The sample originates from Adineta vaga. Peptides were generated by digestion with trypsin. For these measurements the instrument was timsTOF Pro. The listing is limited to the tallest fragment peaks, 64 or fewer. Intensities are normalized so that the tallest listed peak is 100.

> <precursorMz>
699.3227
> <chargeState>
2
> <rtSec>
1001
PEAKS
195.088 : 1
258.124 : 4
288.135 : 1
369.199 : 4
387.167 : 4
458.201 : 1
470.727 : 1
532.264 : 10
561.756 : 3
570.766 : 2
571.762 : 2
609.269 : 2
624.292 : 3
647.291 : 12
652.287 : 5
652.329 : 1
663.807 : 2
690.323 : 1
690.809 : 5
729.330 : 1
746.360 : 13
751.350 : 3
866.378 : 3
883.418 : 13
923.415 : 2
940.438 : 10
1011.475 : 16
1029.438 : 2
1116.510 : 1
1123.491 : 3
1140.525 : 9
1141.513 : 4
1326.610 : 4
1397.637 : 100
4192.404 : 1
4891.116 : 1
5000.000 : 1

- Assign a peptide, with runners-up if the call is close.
  AWEAGHVDYHGR (secure)

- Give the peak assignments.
  * 195.088 = internal GH
* 258.124 = b2
* 369.199 = y3
* 387.167 = b3
* 458.201 = b4
* 470.727 = y8^2+
* 532.264 = y4
* 561.756 = y10-H2O^2+
* 570.766 = y10^2+
* 624.292 = a6
* 647.291 = y5
* 652.287 = b6
* 663.807 = y11^2+
* 690.323 = precursor-H2O^2+
* 690.809 = precursor-NH3^2+
* 729.330 = y6-NH3
* 746.360 = y6
* 751.350 = b7
* 866.378 = b8
* 883.418 = y7
* 923.415 = y8-NH3
* 940.438 = y8
* 1011.475 = y9
* 1029.438 = b9
* 1123.491 = y10-NH3
* 1140.525 = y10
* 1326.610 = y11
* 1397.637 = precursor

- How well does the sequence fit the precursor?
  Error in ppm: +2.6 (calculated m/z 699.3209).

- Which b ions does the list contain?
  b2, b3, b4, b6, b7, b8 and b9.

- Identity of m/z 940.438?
  Peak at m/z 940.438, assigned y8: the last 8 residues (GHVDYHGR), charge 1+.

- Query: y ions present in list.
  y3, y4, y5, y6, y7, y8, y9, y10 and y11.